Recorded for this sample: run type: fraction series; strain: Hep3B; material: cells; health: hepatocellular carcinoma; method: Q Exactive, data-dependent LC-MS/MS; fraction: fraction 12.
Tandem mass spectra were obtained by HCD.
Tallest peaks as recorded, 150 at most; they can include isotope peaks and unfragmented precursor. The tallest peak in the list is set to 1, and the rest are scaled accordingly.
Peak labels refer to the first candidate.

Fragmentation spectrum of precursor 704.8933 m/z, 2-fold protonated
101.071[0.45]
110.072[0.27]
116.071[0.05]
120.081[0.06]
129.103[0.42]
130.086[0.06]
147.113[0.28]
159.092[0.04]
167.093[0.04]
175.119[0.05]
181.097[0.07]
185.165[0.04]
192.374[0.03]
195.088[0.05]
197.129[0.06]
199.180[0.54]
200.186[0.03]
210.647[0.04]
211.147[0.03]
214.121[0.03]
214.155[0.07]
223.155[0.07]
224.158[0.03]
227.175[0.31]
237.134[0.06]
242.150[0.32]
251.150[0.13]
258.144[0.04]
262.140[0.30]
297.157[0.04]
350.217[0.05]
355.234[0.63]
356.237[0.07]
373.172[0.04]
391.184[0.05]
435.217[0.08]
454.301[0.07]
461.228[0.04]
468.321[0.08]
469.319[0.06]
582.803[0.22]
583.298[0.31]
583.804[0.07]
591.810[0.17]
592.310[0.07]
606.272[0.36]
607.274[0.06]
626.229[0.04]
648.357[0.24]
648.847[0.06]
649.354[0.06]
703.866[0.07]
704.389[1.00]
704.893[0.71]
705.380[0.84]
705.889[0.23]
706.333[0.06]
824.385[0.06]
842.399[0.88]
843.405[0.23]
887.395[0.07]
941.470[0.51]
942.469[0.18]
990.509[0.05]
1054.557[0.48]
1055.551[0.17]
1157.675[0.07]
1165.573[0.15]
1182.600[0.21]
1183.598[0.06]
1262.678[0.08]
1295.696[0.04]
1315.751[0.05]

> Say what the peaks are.
147.11: y1, 262.14: y2, 391.18: y3, 606.27: y5, 842.40: y7, 941.47: y8, 1054.56: y9, 1182.60: y10, 591.81: y10++, 1295.70: y11, 648.36: y11++, 227.18: b2, 355.23: b3, 468.32: b4, 1262.68: b11, 129.10: y1-H2O, 130.09: y1-NH3, 373.17: y3-H2O, 824.39: y7-H2O, 1165.57: y10-NH3, 582.80: y10-H2O++, 583.30: y10-NH3++, 199.18: a2, 704.89: precursor++, 214.16: int(LQ-CO), 237.13: int(VH), 242.15: int(LQ), 350.22: int(LVH), 454.30: int(LQLV), 101.07: immonium Q, 110.07: immonium H, 200.19: a2 isotope, 356.24: b3 isotope, 583.80: y10-NH3++ isotope, 592.31: y10++ isotope, 607.27: y5 isotope, 843.41: y7 isotope, 942.47: y8 isotope, 1055.55: y9 isotope, 1183.60: y10 isotope

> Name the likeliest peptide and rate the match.
ILQLVHVSQEDK
Assignment confidence: almost certain, 99%

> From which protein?
Dynamin-1-like protein (DNM1L, O00429), residues 64 to 75.

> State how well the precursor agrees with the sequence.
The error is -0.1 ppm, given a calculated m/z of 704.8934.

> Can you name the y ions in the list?
y1, y2, y3, y5, y7, y8, y9, y10 and y11.

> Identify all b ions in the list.
b2, b3, b4 and b11.